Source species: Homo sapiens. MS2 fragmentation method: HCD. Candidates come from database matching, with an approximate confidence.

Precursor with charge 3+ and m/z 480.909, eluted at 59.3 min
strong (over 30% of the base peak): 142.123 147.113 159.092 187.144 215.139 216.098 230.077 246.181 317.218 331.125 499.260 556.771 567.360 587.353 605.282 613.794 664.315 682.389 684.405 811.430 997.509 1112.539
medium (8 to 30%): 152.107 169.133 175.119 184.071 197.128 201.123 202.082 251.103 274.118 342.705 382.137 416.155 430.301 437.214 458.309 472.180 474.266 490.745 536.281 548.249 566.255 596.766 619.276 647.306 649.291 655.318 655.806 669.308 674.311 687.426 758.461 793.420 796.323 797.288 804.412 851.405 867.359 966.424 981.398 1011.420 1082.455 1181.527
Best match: LTNN[Deamidated]WEDHLAVK
Conf.: secure, 98%
Could also be: -
Chemical formula: C64H97N17O21 | Intensity explained: 67% | Species: Homo sapiens | Neutral mass: 1439.705 Da
Ions assigned:
y1: 147.113
W immonium: 159.092
a2: 187.144
b2-H2O: 197.128
int. NN[Deamidated]-CO: 202.082
b2: 215.139
int. TN: 216.098
int. NN[Deamidated]: 230.077
y2: 246.181
y3: 317.218
int. TNN[Deamidated]: 331.125
int. EDH: 382.137
int. NN[Deamidated]W: 416.155
y4: 430.301
int. DHLA: 437.214
y8-NH3^2: 490.745
y8^2: 499.260
y9^2: 556.771
y5: 567.360
y10-NH3^2: 605.282
y10^2: 613.794
y11-H2O^2: 655.318
y11-NH3^2: 655.806
y11^2: 664.315
y6: 682.389
y7-H2O: 793.420
y7: 811.430
y8: 997.509
b8: 1011.420
y9: 1112.539